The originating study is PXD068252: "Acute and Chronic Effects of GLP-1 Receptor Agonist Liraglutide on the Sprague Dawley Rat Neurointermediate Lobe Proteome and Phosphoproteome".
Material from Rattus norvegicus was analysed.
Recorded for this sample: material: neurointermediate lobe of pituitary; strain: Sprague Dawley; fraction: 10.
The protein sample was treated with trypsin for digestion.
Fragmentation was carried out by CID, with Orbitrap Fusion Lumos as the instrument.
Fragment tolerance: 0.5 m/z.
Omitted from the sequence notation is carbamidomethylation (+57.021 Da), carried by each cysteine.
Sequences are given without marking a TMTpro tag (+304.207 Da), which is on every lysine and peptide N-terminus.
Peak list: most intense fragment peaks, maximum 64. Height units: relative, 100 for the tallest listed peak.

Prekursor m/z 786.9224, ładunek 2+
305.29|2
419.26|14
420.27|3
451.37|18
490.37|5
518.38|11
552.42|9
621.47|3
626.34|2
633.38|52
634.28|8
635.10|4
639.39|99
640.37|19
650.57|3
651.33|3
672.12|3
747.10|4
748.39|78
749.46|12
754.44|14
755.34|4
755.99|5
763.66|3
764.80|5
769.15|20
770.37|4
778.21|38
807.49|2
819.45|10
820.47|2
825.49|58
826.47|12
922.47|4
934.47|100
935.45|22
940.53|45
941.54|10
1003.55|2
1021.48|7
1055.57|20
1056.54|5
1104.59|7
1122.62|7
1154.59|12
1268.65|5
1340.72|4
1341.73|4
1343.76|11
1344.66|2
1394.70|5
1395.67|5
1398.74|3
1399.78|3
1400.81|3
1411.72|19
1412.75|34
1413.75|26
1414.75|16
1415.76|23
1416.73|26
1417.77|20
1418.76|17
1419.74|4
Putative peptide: NVDDADSTK [almost certain, 99%]
Modifications: only the fixed ones | Chemical formula: C53[13C]14H111N13[15N]4O25 | Cleavages seen: 8 of 8 | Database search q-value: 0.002 | Protein match: Secretogranin-3 (Scg3, P47868) | Position in protein: 107-115 | Species: Rattus norvegicus | Cleavage: one end was not made by the enzyme | Order not fixed by the main ion series: none
Fragment annotation:
419.26	b1
420.27	b1 isotope
451.37	y1
490.37	a2
518.38	b2
552.42	y2
621.47	y3-H2O
633.38	b3
634.28	b3 isotope
639.39	y3
640.37	y3 isotope
748.39	b4
749.46	b4 isotope
754.44	y4
755.34	y4 isotope
778.21	precursor-H2O²⁺
807.49	y5-H2O
819.45	b5
820.47	b5 isotope
825.49	y5
826.47	y5 isotope
922.47	y6-H2O
934.47	b6
935.45	b6 isotope
940.53	y6
941.54	y6 isotope
1003.55	b7-H2O
1021.48	b7
1055.57	y7
1056.54	y7 isotope
1104.59	b8-H2O
1122.62	b8
1154.59	y8